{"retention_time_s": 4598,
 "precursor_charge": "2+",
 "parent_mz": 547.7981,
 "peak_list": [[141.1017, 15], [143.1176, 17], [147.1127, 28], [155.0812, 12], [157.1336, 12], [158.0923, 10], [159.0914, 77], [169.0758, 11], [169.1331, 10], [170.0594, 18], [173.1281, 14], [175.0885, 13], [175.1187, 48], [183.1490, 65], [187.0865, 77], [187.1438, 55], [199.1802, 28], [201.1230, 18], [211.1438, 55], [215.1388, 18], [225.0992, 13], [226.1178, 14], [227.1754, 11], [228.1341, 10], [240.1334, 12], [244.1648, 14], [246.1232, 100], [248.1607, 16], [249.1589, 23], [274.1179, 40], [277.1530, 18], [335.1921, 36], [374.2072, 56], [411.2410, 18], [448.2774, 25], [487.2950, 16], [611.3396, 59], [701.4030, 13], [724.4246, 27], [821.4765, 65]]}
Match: SWPLYLSTK (very strong, 99%)
Modifications: none
Molecular formula: C53H79N11O14
Calculated mass: 1093.5808 Da
Precursor mass error: +0.8 ppm
Matched intensity: 64%
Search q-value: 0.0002
Source protein: isocitrate dehydrogenase (NADP(+)) (IDH1, A0A9L0TM63)
Protein positions: 431-439
Organism: Equus caballus
Order taken from the database: S1-W2
What each peak is:
m/z 246.1232: a2+
m/z 159.0914: imm. W
m/z 183.1490: int. PL-CO
m/z 821.4765: y7+
m/z 611.3396: y5+
m/z 374.2072: int. PLY
m/z 211.1438: int. PL
m/z 274.1179: b2+
m/z 335.1921: y3+
m/z 147.1127: y1+
m/z 724.4246: y6+
m/z 448.2774: y4+
m/z 249.1589: int. LY-CO
m/z 277.1530: int. LY
m/z 411.2410: y7++
m/z 201.1230: int. LS
m/z 487.2950: int. PLYL
m/z 248.1607: y2+
m/z 173.1281: int. LS-CO

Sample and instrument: This one is from Equus caballus. Proteins were digested with trypsin. The technique used to fragment the peptides was HCD.